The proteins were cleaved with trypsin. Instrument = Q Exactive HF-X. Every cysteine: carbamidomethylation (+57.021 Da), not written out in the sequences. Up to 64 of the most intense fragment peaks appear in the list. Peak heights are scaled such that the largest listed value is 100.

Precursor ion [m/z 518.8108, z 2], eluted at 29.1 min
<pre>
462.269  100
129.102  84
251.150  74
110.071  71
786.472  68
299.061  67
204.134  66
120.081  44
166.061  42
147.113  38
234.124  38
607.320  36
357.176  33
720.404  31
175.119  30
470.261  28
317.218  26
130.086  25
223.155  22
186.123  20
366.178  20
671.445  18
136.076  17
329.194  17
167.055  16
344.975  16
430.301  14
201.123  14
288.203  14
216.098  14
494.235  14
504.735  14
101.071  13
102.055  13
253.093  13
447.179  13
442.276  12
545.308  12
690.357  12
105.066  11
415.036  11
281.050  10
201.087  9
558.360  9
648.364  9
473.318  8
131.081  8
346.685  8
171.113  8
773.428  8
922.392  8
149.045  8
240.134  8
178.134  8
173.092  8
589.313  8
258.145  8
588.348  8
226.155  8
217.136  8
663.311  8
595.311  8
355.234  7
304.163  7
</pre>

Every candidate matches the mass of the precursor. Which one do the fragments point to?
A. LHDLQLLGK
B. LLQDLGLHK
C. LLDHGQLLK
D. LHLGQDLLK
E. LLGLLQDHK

A. In terms of matched b and y ions, the counts are 14 for A, 4 for B, 4 for C, 4 for D and 2 for E.

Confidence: 0.99
Marked peaks: 101.07 = Imm-Q, 110.07 = Imm-H, 129.10 = y1-H2O, 130.09 = y1-NH3, 147.11 = y1, 171.11 = internal LG, 186.12 = y2-H2O, 204.13 = y2, 223.16 = a2, 240.13 = b4++, 251.15 = b2, 253.09 = internal HD, 304.16 = b5++, 317.22 = y3, 355.23 = internal LQL, 357.18 = internal DLQ, 366.18 = b3, 430.30 = y4, 462.27 = y8++, 470.26 = internal DLQL, 494.24 = internal HDLQ, 558.36 = y5, 589.31 = b5-H2O, 607.32 = b5, 671.45 = y6, 720.40 = b6, 786.47 = y7